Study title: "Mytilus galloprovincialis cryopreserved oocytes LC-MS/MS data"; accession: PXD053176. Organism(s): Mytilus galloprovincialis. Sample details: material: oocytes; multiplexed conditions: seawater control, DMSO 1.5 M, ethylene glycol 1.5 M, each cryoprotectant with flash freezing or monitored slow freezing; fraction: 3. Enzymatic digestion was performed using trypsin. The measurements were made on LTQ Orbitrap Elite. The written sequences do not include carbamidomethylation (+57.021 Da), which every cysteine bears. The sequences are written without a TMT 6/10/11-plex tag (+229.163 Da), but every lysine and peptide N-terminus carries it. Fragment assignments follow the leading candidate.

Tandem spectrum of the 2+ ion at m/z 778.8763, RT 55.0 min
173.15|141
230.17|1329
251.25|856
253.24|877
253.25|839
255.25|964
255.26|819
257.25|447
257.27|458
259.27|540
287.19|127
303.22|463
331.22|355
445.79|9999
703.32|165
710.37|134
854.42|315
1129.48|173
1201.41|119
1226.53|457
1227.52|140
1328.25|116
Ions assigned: 710.37 -> y4; 854.42 -> y6; 1129.48 -> y8; 1226.53 -> y9; 331.22 -> b1; 703.32 -> b4; 303.22 -> a1; 230.17 -> intact tag
Assignment: TPCDGSSCKS
Confidence: 90%
Lower-ranked matches: -
Modifications: only the fixed ones
Formula: C56[13C]8H107N15[15N]2O23S2
Explained intensity: 17%
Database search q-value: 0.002
From protein: ZP domain-containing protein (MGAL_10B087454, A0A8B6F315)
Protein positions: 21-30
Taxon: Mytilus galloprovincialis
Precursor neutral mass: 1555.738 Da
Order not shown by the fragments: C3-D4, G5-S6, S7-S10